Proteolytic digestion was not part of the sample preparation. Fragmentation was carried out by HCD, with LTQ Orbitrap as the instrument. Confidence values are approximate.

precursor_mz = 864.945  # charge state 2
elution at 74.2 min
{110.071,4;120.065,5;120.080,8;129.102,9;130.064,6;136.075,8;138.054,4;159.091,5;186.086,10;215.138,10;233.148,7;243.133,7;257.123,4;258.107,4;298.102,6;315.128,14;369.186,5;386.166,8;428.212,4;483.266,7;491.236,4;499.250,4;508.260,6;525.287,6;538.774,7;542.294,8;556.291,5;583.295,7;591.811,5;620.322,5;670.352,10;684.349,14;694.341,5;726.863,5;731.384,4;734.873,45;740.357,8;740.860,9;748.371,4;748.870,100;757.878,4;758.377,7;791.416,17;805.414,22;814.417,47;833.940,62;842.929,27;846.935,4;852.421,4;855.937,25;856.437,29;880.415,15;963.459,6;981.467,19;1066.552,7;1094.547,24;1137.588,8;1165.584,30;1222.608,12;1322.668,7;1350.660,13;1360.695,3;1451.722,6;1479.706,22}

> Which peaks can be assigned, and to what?
* 120.065 = y1
* 233.148 = y2
* 731.384 = y7
* 1360.695 = y11
* 369.186 = b3
* 525.287 = b4
* 556.291 = b8^2+
* 591.811 = b9^2+
* 620.322 = b10^2+
* 684.349 = b11^2+
* 748.870 = b12^2+
* 805.414 = b13^2+
* 215.138 = y2-18
* 814.417 = y8-18
* 508.260 = b4-17
* 694.341 = b5-17
* 880.415 = b6-17
* 981.467 = b7-17
* 491.236 = b7-17^2+
* 1094.547 = b8-17
* 1165.584 = b9-17
* 583.295 = b9-17^2+
* 1222.608 = b10-17
* 1350.660 = b11-17
* 1479.706 = b12-17
* 740.357 = b12-17^2+
* 855.937 = precursor-18^2+
* 856.437 = precursor-17^2+
* 186.086 = GQ internal
* 243.133 = EI internal
* 257.123 = AGQ internal
* 258.107 = QE internal
* 315.128 = GQE internal
* 386.166 = AGQE internal
* 428.212 = GQEI internal
* 159.091 = Imm-W
* 740.860 = b12-17^2+ isotope

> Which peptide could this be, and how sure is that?
1) (pyro)-QTRRWWTLAGQEIT | confident

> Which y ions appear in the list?
y1, y2, y7 and y11.

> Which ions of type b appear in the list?
b3, b4, b8, b9, b10, b11, b12 and b13.

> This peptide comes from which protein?
Stabilin-1 (STAB1, Q9NY15), residues 439 to 452.